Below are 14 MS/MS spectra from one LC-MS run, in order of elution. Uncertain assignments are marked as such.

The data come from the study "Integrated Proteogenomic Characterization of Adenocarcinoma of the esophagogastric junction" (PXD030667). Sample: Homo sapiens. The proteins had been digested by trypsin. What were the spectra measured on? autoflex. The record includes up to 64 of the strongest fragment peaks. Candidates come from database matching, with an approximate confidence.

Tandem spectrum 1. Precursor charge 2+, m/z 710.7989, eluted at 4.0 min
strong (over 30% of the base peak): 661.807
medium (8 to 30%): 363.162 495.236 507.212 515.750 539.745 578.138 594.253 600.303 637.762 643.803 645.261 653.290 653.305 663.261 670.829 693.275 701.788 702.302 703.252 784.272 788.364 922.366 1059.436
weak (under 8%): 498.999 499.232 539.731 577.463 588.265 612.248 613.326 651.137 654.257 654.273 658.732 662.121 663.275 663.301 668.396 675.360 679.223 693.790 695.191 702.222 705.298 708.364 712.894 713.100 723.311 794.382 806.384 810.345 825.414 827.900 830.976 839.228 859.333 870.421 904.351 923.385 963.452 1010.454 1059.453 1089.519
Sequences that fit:
1) RSS[Phospho]LSSHSHQSQ | 0.45
2) RS[Phospho]SLSSHSHQSQ | 0.30
3) RSSLS[Phospho]SHSHQSQ | 0.20
Protein match: Protein transport protein Sec16A (SEC16A, O15027)
Organism: Homo sapiens
Measured neutral mass: 1419.583 Da
Assignments (first sequence):
  499.232 y4
  594.253 b10²⁺
  600.303 b6-H3PO4
  637.762 b11²⁺
  661.807 precursor-H3PO4²⁺
  701.788 precursor-H2O²⁺
  702.302 precursor-NH3²⁺
  705.298 y6-H2O
  723.311 y6
  810.345 y7
  904.351 b8-H2O
  922.366 b8
  1010.454 y9
  1059.436 b9
  1089.519 b10-H3PO4

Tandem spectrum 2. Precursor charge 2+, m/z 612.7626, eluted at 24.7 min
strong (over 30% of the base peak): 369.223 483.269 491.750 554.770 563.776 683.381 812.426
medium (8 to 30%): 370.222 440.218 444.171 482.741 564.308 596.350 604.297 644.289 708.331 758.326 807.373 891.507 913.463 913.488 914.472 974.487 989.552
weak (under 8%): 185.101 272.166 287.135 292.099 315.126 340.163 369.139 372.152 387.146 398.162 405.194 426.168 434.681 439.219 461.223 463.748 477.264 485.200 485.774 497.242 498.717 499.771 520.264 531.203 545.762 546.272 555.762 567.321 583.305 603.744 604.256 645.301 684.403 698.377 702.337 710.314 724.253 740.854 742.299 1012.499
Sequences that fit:
1) SGS[Phospho]TESLNPRP | 0.80
2) SGST[Phospho]ESLNPRP | 0.15
Protein match: Conserved oligomeric Golgi complex subunit 3 (COG3, Q96JB2)
Organism: Homo sapiens
Measured neutral mass: 1223.511 Da
Assignments (first sequence):
  315.126 b4-H3PO4
  369.223 y3
  444.171 b5-H3PO4
  483.269 y4
  491.750 y9-H3PO4²⁺
  520.264 y10-H3PO4²⁺
  531.203 b6-H3PO4
  563.776 precursor-H3PO4²⁺
  596.350 y5
  604.256 precursor-NH3²⁺
  644.289 b7-H3PO4
  683.381 y6
  724.253 b7-H2O
  758.326 b8-H3PO4
  812.426 y7
  913.463 y8
  914.472 y8 isotope

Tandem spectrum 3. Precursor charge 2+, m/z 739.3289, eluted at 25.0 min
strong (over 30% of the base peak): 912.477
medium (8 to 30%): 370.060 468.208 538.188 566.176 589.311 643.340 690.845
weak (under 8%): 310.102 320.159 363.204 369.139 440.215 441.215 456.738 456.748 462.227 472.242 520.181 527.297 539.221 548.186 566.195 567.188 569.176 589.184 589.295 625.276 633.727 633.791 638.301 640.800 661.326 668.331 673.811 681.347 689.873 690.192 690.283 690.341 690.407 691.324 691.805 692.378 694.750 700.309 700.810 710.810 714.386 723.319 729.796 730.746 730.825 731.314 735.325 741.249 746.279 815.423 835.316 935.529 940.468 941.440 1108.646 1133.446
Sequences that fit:
1) SDS[Phospho]PVPTAPTSGGPK | 0.80
Measured neutral mass: 1476.643 Da
Assignments:
  369.139 b4-H3PO4
  370.060 b3
  456.738 y10²⁺
  468.208 b5-H3PO4
  538.188 a5
  548.186 b5-H2O
  566.195 b5
  589.311 y13-H3PO4²⁺
  638.301 y13²⁺
  643.340 y7
  690.341 precursor-H3PO4²⁺
  714.386 y8
  730.825 precursor-NH3²⁺
  746.279 b7-H2O
  815.423 y9
  835.316 b8
  912.477 y10

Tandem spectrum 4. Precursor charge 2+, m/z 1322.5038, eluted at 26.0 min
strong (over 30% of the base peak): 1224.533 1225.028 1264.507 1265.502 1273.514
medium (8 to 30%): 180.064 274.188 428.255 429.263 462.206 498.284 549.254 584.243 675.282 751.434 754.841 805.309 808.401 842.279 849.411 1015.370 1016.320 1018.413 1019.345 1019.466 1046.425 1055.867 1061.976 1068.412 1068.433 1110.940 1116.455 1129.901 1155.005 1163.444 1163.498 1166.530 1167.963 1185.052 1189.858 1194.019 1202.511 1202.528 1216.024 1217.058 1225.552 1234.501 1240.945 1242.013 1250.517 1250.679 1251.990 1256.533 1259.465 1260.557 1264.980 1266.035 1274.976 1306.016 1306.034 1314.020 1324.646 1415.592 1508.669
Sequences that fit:
1) AAS[Phospho]DGQYENQSPEATS[Phospho]PRS[Phospho]PGVR | 0.30
2) AAS[Phospho]DGQYENQS[Phospho]PEATSPRS[Phospho]PGVR | 0.30
3) AAS[Phospho]DGQYENQS[Phospho]PEATS[Phospho]PRSPGVR | 0.05
Measured neutral mass: 2642.993 Da
Assignments (first sequence):
  274.188 y2
  428.255 y4
  675.282 b7-H3PO4
  1016.320 b9
  1046.425 b10-H3PO4
  1116.455 y9
  1167.963 y20²⁺
  1273.514 precursor-H3PO4²⁺
  1314.020 precursor-NH3²⁺

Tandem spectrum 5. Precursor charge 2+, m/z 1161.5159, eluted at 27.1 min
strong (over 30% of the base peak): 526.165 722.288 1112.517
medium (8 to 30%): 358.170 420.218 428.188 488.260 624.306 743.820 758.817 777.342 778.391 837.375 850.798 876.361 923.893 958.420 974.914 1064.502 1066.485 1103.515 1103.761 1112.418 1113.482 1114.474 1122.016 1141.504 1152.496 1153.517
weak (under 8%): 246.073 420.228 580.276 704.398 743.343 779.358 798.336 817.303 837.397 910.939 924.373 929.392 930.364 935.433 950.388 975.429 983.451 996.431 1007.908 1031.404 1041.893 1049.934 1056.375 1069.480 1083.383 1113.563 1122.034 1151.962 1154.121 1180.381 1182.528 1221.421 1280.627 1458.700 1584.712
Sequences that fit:
1) RS[Phospho]SDPVPGPPADTQPSASHPGGQ | 0.55
2) RSS[Phospho]DPVPGPPADTQPSASHPGGQ | 0.35
Protein match: Partitioning defective 3 homolog B (PARD3B, Q8TEW8)
Organism: Homo sapiens
Measured neutral mass: 2321.017 Da
Assignments (first sequence):
  358.170 y4
  428.188 b4-H3PO4
  526.165 b4
  624.306 b6-H3PO4
  722.288 b6
  743.343 y16-H2O²⁺
  743.820 y16-NH3²⁺
  778.391 b8-H3PO4
  837.375 y9
  876.361 b8
  1066.485 y11
  1112.517 precursor-H3PO4²⁺
  1141.504 b11
  1152.496 precursor-H2O²⁺

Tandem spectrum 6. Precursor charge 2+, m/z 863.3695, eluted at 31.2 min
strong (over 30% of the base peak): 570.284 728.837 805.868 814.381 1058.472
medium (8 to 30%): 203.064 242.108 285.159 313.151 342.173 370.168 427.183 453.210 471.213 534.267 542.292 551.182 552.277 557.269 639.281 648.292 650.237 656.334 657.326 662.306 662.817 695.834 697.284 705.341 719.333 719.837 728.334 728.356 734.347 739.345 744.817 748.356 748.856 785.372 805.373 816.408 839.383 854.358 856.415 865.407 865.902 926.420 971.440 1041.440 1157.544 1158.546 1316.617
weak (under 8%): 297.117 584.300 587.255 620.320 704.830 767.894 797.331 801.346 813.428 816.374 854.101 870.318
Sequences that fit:
1) TAS[Phospho]AGTVSDAEVHSISN | 0.75
2) T[Phospho]ASAGTVSDAEVHSISN | 0.20
Protein match: Ras-associated and pleckstrin homology domains-containing protein 1 (RAPH1, Q70E73)
Organism: Homo sapiens
Measured neutral mass: 1724.724 Da
Assignments (first sequence):
  203.064 y2-NH3
  313.151 b4-H3PO4
  370.168 b5-H3PO4
  453.210 int(EVHS)
  471.213 b6-H3PO4
  551.182 b6-H2O
  557.269 y5
  570.284 b7-H3PO4
  648.292 b14-H3PO4²⁺
  656.334 y6
  657.326 b8-H3PO4
  697.284 b14²⁺
  704.830 b15-H3PO4²⁺
  728.334 y15-H3PO4²⁺
  728.837 y15-H3PO4²⁺ isotope
  744.817 b15-H2O²⁺
  748.356 b16-H3PO4²⁺
  748.856 b16-H3PO4²⁺ isotope
  785.372 y7
  797.331 b16²⁺
  814.381 precursor-H3PO4²⁺
  839.383 y8-NH3
  854.358 precursor-H2O²⁺
  856.415 y8
  870.318 b9
  971.440 y9
  1041.440 y10-NH3
  1058.472 y10
  1157.544 y11

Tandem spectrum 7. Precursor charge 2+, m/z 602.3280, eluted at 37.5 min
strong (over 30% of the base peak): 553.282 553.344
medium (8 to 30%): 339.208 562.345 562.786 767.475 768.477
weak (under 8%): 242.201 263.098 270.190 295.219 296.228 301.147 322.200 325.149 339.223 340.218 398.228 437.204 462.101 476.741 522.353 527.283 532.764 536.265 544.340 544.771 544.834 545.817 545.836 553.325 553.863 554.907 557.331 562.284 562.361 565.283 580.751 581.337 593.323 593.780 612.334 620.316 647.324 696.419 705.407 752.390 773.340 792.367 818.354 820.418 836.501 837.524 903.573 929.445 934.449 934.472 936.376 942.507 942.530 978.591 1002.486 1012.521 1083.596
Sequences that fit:
1) RLS[Phospho]PLPVVSR | 0.40
Measured neutral mass: 1202.641 Da
Assignments:
  242.201 a2
  270.190 b2
  339.208 b3-H3PO4
  553.344 precursor-H3PO4²⁺
  557.331 y5
  593.323 precursor-H2O²⁺
  647.324 b5
  767.475 y7
  836.501 y8-H3PO4
  934.472 y8
  942.507 b8
  1012.521 b9-NH3

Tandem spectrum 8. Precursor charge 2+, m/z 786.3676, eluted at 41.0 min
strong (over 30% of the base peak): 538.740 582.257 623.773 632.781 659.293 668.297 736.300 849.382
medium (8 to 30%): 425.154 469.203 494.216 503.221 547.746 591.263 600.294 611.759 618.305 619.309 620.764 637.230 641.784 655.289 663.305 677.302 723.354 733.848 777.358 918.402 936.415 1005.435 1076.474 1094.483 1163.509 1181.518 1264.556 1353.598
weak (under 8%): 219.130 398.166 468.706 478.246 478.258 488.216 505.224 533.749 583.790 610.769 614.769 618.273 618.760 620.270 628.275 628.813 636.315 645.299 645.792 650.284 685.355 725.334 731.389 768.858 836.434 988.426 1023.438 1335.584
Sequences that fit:
1) TRS[Phospho]PDVISSASTALS | 0.98
Modified residues: phosphorylation on S3
Elemental formula: C61H107N18O28P
Monoisotopic mass: 1570.7240 Da
Protein match: Enhancer of mRNA-decapping protein 4 (EDC4, Q6P2E9)
Organism: Homo sapiens
Measured neutral mass: 1570.721 Da
Assignments:
  219.130 y2
  425.154 b3
  468.706 b8²⁺
  478.246 y5
  503.221 b9-H2O²⁺
  538.740 b10-H2O²⁺
  547.746 b10²⁺
  582.257 b11-H2O²⁺
  591.263 b11²⁺
  618.305 y7-H2O
  632.781 b12-H2O²⁺
  636.315 y7
  637.230 b5
  641.784 b12²⁺
  668.297 b13-H2O²⁺
  677.302 b13²⁺
  723.354 y8
  725.334 b14-NH3²⁺
  733.848 b14²⁺
  736.300 b6
  777.358 precursor-H2O²⁺
  836.434 y9
  849.382 b7
  918.402 b8-H2O
  936.415 b8
  1005.435 b9-H2O
  1023.438 b9
  1076.474 b10-H2O
  1094.483 b10
  1163.509 b11-H2O
  1181.518 b11
  1264.556 b12-H2O
  1335.584 b13-H2O
  1353.598 b13

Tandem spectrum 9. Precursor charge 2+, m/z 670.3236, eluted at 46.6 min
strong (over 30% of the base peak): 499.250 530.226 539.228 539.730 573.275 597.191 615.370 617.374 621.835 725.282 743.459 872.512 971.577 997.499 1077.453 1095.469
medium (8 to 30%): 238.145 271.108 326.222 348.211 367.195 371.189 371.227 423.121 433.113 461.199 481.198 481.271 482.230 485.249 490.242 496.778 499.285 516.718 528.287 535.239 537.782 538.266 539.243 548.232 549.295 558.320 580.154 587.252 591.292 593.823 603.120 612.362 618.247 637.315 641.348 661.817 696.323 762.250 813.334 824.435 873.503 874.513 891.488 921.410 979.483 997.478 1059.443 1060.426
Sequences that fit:
1) S[Phospho]NSVEKPVSSIL | 0.75
2) SNS[Phospho]VEKPVSSIL | 0.25
Protein match: Ena/VASP-like protein (EVL, Q9UI08)
Organism: Homo sapiens
Measured neutral mass: 1338.633 Da
Assignments (first sequence):
  271.108 b3-H3PO4
  371.189 int(PVSS)
  461.199 b8²⁺
  499.250 b10-H3PO4²⁺
  539.228 b10-H2O²⁺
  539.730 b10-NH3²⁺
  548.232 b10²⁺
  580.154 b5-NH3
  597.191 b5
  615.370 y6
  661.817 precursor-NH3²⁺
  725.282 b6
  743.459 y7
  872.512 y8
  921.410 b8
  971.577 y9
  997.499 b10-H3PO4
  1077.453 b10-H2O
  1095.469 b10

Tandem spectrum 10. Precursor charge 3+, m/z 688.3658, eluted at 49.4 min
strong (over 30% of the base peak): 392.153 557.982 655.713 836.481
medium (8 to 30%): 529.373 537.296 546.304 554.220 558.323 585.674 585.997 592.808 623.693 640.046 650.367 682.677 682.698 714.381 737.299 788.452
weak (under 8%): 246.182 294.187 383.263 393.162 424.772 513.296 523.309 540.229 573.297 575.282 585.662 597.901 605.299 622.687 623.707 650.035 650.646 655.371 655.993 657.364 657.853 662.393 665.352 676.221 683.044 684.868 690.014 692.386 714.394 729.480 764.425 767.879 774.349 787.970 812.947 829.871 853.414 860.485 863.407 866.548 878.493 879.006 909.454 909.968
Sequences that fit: not identified
Measured neutral mass: 2062.076 Da

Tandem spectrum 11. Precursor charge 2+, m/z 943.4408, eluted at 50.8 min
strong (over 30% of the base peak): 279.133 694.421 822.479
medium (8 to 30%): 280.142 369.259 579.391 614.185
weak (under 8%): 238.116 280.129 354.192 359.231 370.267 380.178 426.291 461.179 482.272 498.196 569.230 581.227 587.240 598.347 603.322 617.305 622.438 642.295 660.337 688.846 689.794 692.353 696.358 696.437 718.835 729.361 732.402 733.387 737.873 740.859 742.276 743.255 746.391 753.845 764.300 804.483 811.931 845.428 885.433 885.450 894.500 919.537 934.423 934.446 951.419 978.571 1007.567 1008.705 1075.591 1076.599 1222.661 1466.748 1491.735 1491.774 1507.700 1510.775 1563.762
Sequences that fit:
1) VIRPLDQPS[Phospho]SFDATPY | 0.50
2) VIRPLDQPSS[Phospho]FDATPY | 0.45
Protein match: Cullin-associated NEDD8-dissociated protein 1 (CAND1, Q86VP6)
Organism: Homo sapiens
Measured neutral mass: 1884.867 Da
Assignments (first sequence):
  279.133 y2
  369.259 b3
  380.178 y3
  482.272 int(RPLD)
  579.391 b5
  614.185 int(PS[Phospho]SFD)
  694.421 b6
  753.845 b13²⁺
  822.479 b7
  919.537 b8
  934.446 precursor-H2O²⁺
  1075.591 b10-H3PO4
  1076.599 b10-H3PO4 isotope
  1222.661 b11-H3PO4

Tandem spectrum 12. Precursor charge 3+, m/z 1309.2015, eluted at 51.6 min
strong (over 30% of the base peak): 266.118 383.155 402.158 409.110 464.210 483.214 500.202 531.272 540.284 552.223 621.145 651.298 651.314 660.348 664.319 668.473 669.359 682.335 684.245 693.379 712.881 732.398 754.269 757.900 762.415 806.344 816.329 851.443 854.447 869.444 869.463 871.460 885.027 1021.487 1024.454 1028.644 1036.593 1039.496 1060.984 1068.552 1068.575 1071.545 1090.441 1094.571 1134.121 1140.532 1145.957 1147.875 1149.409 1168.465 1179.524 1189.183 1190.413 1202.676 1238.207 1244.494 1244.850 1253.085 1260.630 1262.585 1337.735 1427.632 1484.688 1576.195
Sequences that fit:
1) VPAPDTSIEETES[Phospho]DASS[Phospho]DS[Phospho]EDVSAVVAQHSLTQQR | 0.10
2) VPAPDTSIEETES[Phospho]DAS[Phospho]S[Phospho]DSEDVSAVVAQHSLTQQR | 0.10
3) VPAPDTSIEETES[Phospho]DAS[Phospho]SDS[Phospho]EDVSAVVAQHSLTQQR | 0.10
4) VPAPDTSIEETESDAS[Phospho]S[Phospho]DS[Phospho]EDVSAVVAQHSLTQQR | 0.05
Measured neutral mass: 3924.583 Da
Assignments (first sequence):
  669.359 y12²⁺
  712.881 y13²⁺
  732.398 y6
  762.415 y14²⁺
  851.443 y7-H2O
  869.463 y7
  1021.487 b10-H2O
  1039.496 b10
  1068.552 y9
  1140.532 b11
  1337.735 y12

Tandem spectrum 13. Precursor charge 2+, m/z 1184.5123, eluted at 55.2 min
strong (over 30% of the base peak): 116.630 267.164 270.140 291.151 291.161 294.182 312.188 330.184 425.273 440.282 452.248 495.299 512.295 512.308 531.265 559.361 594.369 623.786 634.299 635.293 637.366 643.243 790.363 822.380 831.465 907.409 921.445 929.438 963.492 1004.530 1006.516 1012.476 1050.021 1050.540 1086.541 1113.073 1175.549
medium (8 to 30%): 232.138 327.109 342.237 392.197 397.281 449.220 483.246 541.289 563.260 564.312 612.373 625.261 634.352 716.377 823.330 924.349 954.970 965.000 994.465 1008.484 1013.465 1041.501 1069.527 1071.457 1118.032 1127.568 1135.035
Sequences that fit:
1) TPLLSSLS[Phospho]ATS[Phospho]NNSTVAC[Carbamidomethyl]IDR with an M+1 precursor | 0.20
2) TPLLSS[Phospho]LSATS[Phospho]NNSTVAC[Carbamidomethyl]IDR with an M+1 precursor | 0.15
3) TPLLSSLS[Phospho]AT[Phospho]SNNSTVAC[Carbamidomethyl]IDR with an M+1 precursor | 0.10
4) TPLLSS[Phospho]LSAT[Phospho]SNNSTVAC[Carbamidomethyl]IDR with an M+1 precursor | 0.05
Measured neutral mass: 2367.010 Da (M+1 peak)
Assignments (first sequence):
  294.182 b3-H2O
  312.188 b3
  397.281 a4
  425.273 b4
  512.308 b5
  563.260 y4
  634.299 y5
  921.445 y8
  1135.035 precursor-H3PO4²⁺

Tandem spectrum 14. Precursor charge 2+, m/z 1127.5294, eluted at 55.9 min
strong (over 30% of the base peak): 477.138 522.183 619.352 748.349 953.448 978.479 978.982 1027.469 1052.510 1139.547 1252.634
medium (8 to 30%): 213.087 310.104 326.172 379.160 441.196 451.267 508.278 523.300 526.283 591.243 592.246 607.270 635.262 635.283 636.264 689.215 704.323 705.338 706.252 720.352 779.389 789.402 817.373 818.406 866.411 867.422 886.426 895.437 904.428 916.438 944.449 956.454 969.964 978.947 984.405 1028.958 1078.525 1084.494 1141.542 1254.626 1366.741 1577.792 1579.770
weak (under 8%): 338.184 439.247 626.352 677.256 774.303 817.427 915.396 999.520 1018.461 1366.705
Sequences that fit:
1) SLPS[Phospho]PDPDILSVSSC[Carbamidomethyl]PALYR | 0.99
Modified residues: phosphorylation on S4 and carbamidomethylation on C15
Elemental formula: C95H153N24O35PS
Monoisotopic mass: 2253.0389 Da
Protein match: Stromal interaction molecule 2 (STIM2, Q9P246)
Organism: Homo sapiens
Measured neutral mass: 2253.044 Da
Assignments:
  213.087 int(PD)
  326.172 int(PDI)
  338.184 y2
  441.196 int(DPDI)
  451.267 y3
  477.138 int(PS[Phospho]PD)
  526.283 int(PDILS)
  619.352 y5
  677.256 b6
  689.215 int(PS[Phospho]PDPD)
  774.303 b7
  779.389 y6
  789.402 y14²⁺
  866.411 y7
  886.426 y16-H2O²⁺
  895.437 y16²⁺
  904.428 b9-H3PO4
  953.448 y8
  978.479 y18-H3PO4²⁺
  978.947 y17²⁺
  978.982 y18-H3PO4²⁺ isotope
  984.405 b9-H2O
  1018.461 y18-H2O²⁺
  1027.469 y18²⁺
  1052.510 y9
  1078.525 precursor-H3PO4²⁺
  1139.547 y10
  1252.634 y11
  1577.792 y14